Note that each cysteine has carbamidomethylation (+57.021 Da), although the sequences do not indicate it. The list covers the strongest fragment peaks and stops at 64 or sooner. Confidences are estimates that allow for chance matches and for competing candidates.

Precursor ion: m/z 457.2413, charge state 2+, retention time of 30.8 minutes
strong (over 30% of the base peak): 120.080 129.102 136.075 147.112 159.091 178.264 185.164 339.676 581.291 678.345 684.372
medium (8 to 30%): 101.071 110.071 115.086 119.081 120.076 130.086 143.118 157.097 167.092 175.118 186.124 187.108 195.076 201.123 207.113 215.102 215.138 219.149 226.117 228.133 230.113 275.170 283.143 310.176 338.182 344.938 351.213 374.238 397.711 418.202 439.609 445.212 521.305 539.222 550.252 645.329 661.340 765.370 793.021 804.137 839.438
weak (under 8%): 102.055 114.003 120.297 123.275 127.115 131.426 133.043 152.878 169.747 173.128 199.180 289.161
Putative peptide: TQYFVGAK
ID confidence: 99%
Mods: none
Elemental formula: C43H64N10O12
Calculated mass: 912.4705 Da
Precursor mass error: -2.7 ppm
Matched intensity: 34%
Cleavages seen: 5 of 7
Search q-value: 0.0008
Protein: Tissue alpha-L-fucosidase (FUCA1, A0A096MZ79)
Position in protein: 306-313
Observed mass: 912.468 Da
Annotated peaks: {"101.071": "Q immonium", "120.080": "F immonium", "129.102": "y1-H2O", "130.086": "y1-NH3", "136.075": "Y immonium", "147.112": "y1", "201.123": "y2-NH3", "228.133": "int VGA", "230.113": "b2", "275.170": "y3", "374.238": "y4", "521.305": "y5", "684.372": "y6"}

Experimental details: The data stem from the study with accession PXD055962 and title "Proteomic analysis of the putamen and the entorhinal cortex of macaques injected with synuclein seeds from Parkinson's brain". Sample conditions: organism: Papio (baboon). enzyme=trypsin. These are HCD spectra acquired on Orbitrap Fusion Lumos.